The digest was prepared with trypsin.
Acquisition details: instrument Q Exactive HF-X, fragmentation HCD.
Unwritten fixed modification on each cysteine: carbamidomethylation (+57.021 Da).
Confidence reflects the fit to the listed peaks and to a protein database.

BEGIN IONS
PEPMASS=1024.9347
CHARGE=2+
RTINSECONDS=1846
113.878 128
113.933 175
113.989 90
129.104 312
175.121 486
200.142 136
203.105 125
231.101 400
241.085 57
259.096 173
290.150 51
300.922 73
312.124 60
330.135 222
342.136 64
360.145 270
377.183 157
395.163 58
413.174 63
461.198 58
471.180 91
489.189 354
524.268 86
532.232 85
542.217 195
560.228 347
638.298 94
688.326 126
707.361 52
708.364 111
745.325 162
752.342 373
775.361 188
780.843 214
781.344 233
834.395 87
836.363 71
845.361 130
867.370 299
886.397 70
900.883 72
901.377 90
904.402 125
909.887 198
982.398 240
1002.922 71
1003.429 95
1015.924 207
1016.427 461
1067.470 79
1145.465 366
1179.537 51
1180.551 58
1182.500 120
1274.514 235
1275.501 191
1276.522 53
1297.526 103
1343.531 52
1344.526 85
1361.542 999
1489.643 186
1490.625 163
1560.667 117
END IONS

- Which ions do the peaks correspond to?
  1361.542 (y11), 175.121 (y1), 1016.427 (p-NH3(2+)), 231.101 (b2), 752.342 (y6), 1145.465 (y9), 489.189 (b4), 560.228 (b5), 867.370 (y7), 360.145 (b3), 982.398 (y8), 1274.514 (y10), 781.344 (y13(2+) isotope), 330.135 (internal-EEA), 780.843 (y13(2+)), 1015.924 (p-H2O(2+)), 909.887 (y15(2+)), 542.217 (b5-H2O), 775.361 (b7), 1489.643 (y12), 259.096 (internal-EE), 745.325 (y12(2+)), 377.183 (y3), 200.142 (internal-AK), 845.361 (y14(2+)), 688.326 (b6), 904.402 (b8), 203.105 (a2), 1182.500 (b10), 1560.667 (y13), 1297.526 (b11), 638.298 (y5), 471.180 (b4-H2O), 901.377 (y15-NH3(2+)), 532.232 (a5), 1344.526 (y11-NH3), 1067.470 (b9), 900.883 (y15-H2O(2+)), 836.363 (y14-H2O(2+)), 886.397 (b8-H2O), 342.136 (b3-H2O), 312.124 (internal-EEA-H2O), 461.198 (a4), 241.085 (internal-EE-H2O), 1343.531 (y11-H2O), 290.150 (y2)

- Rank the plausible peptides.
  TEEEAKSEYDDNNFSDR
Match probability: 0.99
Other possibilities: nothing close

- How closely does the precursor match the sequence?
  The computed m/z is 1024.9194; the error is therefore +14.9 ppm.

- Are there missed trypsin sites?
  Missed sites: 1, after K6.

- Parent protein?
  ATP-dependent zinc metalloprotease FtsH (ftsH, A0A4R9CGJ7, Carnobacterium divergens), residues 706 to 722.

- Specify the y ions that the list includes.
  y1, y2, y3, y5, y6, y7, y8, y9, y10, y11, y12, y13, y14 and y15.